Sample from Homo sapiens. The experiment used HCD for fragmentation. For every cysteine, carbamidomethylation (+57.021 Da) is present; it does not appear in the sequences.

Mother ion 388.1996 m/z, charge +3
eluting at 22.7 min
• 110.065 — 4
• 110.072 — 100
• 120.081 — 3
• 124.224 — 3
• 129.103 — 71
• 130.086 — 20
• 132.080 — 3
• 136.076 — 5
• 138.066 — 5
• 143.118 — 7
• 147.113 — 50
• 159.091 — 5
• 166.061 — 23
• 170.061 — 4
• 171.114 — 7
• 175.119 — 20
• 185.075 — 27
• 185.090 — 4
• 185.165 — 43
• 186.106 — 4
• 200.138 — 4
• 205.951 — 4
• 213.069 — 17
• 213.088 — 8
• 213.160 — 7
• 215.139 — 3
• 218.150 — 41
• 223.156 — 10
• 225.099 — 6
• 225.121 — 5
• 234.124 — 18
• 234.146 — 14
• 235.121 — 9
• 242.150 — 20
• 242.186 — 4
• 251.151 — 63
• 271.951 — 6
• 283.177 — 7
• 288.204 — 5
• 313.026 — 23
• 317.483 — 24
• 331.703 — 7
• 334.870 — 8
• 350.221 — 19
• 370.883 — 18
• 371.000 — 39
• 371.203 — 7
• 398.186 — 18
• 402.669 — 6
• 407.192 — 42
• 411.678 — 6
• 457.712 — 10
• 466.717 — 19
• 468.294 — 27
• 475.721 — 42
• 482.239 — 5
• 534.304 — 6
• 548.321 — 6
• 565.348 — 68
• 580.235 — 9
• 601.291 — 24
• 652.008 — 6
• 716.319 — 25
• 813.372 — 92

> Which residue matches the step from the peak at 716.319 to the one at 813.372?
The interval measures 97.053 and matches proline (P), residue mass 97.053.

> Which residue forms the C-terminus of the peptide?
K = lysine.

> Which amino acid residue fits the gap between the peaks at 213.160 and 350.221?
The separation is 137.061, consistent with histidine (H) at residue mass 137.059.

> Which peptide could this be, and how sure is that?
VLHPDTEHSK - confident

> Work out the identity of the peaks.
{"110.072": "immonium H", "129.103": "y1-H2O", "130.086": "y1-NH3", "147.113": "y1", "185.090": "internal PD-CO", "185.165": "a2", "186.106": "y3(2+)", "213.088": "internal PD", "213.160": "b2", "223.156": "internal LH-CO", "225.099": "internal HS", "234.146": "y2", "235.121": "internal HP", "251.151": "internal LH", "317.483": "y8(3+)", "350.221": "b3", "371.203": "y3", "398.186": "y7-H2O(2+)", "407.192": "y7(2+)", "466.717": "y8-H2O(2+)", "475.721": "y8(2+)", "482.239": "y4-H2O", "580.235": "internal PDTEH", "601.291": "y5", "716.319": "y6", "813.372": "y7"}